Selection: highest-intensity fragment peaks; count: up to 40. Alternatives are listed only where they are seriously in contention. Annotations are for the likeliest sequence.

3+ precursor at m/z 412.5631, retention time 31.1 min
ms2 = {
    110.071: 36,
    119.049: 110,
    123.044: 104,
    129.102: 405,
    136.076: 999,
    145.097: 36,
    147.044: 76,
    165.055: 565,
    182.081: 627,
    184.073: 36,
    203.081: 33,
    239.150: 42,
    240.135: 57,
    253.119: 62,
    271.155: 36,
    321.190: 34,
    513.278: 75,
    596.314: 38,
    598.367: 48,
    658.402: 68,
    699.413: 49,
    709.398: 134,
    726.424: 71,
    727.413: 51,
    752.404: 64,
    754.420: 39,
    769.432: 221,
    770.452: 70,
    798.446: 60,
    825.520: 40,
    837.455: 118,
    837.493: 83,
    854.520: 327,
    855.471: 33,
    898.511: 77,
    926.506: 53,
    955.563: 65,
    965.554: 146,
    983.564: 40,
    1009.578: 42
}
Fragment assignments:
182.081 → y1 +Y
253.119 → y2 +A
321.190 → b5²⁺
769.432 → b6 +Q
983.564 → b8 +LT
239.150 → b2-H2O
240.135 → b2-NH3
752.404 → b6-NH3
965.554 → b8-H2O
955.563 → a8
513.278 → int(QIDR)
136.076 → imm. Y
Suggested sequence: KQIDRQLTAY (confidence 0.90)
Bonds covered: 4 of 9

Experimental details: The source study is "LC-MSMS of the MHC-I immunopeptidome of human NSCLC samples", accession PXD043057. Taxonomy: Homo sapiens. Sample conditions: material: lung tumor tissue; clinical group: non-small cell lung carcinoma; extract: MHC class I immunoprecipitation (W6/32), eluted peptides. The peptides were analyzed without enzymatic digestion. The mass spectrometer used for acquisition was orbitrap.